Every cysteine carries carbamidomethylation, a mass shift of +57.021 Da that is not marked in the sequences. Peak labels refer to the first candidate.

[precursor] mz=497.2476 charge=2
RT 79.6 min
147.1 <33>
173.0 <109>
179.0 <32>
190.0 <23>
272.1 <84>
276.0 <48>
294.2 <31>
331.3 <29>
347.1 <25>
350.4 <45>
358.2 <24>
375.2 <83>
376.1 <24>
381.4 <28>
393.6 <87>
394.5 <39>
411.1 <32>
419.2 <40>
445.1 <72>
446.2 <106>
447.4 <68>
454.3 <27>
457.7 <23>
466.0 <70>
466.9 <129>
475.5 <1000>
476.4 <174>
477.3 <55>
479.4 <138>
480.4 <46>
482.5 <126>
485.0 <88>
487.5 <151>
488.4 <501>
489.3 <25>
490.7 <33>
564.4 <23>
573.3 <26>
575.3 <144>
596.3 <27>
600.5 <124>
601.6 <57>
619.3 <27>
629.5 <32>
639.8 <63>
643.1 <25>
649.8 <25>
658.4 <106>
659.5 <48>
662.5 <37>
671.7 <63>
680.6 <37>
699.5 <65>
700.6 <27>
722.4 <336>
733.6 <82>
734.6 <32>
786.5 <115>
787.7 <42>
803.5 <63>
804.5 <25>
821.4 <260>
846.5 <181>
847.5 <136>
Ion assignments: 147.1 is y1 +K, 375.2 is y3 +EV, 446.2 is y4 +A, 575.3 is y5 +E, 722.4 is y6 +F, 821.4 is y7 +V, 173.0 is b1 +[+43.0058]-E, 272.1 is b2 +V, 419.2 is b3 +F, 619.3 is b5 +EA, 358.2 is y3-17, 803.5 is y7-18, 488.4 is prec-18^2, 376.1 is y3+i, 804.5 is y7-18+i
Call: [+43.0058]-EVFEAEVK
Est. probability: 0.90
Modifications: carbamylation on the N-terminus; Elemental formula: C44H68N10O16; Monoisotopic mass: 992.4815 Da; Intensity explained: 32%; Cleavages seen: 6 of 7; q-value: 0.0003; Species: Bacillus subtilis; Neutral mass: 992.481 Da

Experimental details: Organism(s): Bacillus subtilis subsp. subtilis str. 168. The sample: strain: 168 trp+; material: cells; extract: Lys-C digest; method: LTQ Orbitrap Elite, CID. These are CID spectra. The fragment scans are low resolution (about ±0.5 m/z).